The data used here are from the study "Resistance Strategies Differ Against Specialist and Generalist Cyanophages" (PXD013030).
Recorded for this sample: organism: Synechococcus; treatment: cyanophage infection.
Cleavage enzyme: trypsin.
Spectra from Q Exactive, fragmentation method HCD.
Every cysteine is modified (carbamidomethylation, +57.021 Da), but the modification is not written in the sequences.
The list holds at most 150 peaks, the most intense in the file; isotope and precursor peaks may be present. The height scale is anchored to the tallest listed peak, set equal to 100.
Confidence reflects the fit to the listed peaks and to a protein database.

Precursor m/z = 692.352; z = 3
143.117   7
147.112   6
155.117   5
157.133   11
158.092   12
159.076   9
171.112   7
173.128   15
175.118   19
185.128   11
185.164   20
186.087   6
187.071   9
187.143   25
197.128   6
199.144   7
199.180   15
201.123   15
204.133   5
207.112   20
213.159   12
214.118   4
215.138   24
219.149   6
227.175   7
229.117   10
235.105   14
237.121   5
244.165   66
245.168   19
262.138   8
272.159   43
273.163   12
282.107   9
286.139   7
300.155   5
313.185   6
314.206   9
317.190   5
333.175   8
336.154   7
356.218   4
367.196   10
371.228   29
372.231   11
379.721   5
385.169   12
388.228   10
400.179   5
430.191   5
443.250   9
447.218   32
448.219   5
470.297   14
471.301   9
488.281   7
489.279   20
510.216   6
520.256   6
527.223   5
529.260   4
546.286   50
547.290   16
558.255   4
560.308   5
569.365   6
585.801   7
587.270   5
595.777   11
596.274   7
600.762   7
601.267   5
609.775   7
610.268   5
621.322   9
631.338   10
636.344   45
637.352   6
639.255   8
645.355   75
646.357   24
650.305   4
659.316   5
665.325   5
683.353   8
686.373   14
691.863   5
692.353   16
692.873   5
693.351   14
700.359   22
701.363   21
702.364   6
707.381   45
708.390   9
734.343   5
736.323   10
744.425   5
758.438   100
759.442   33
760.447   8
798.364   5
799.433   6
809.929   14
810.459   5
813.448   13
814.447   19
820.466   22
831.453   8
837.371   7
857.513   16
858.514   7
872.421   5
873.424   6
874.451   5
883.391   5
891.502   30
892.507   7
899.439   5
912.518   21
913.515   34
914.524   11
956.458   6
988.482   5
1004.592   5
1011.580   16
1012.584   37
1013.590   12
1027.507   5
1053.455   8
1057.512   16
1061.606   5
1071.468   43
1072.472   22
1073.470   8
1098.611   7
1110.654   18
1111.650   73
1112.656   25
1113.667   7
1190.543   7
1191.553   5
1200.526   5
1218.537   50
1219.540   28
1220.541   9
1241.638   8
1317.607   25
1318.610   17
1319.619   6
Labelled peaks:
y1: 147.112
y2: 262.138
y3: 333.175
y4: 447.218
y5: 546.286
y6: 645.355
y7: 758.438
y7^2+: 379.721
y8: 857.513
y10^2+: 560.308
b2: 235.105
b3: 336.154
b6: 683.353
b10: 1071.468
b11: 1218.537
b11^2+: 609.775
b12: 1317.607
y4-NH3: 430.191
y5-NH3: 529.260
b10-H2O: 1053.455
b11-H2O: 1200.526
b11-H2O^2+: 600.762
b12-H2O^2+: 650.305
a2: 207.112
a11: 1190.543
prec^3+: 692.353
internal VVN: 313.185
internal VNAD: 400.179
y4 isotope: 448.219
y5 isotope: 547.290
b11-H2O^2+ isotope: 601.267
y6 isotope: 646.357
y7 isotope: 759.442
y7 2nd isotope: 760.447
y8 isotope: 858.514
b10 isotope: 1072.472
b10 2nd isotope: 1073.470
a11 isotope: 1191.553
b11 isotope: 1219.540
b11 2nd isotope: 1220.541
b12 isotope: 1318.610
b12 2nd isotope: 1319.619
Candidate peptides: {"SFTPHLDTGDFVIVVNADK": "99%"}
PTMs: none
Chemical formula: C94H143N23O30
Calculated mass: 2074.0371 Da
Backbone bonds with an ion: 13 of 18
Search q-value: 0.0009
Specificity: one end was not made by the enzyme
Order not fixed by the main ion series: S1-F2, P4-L6, D7-G9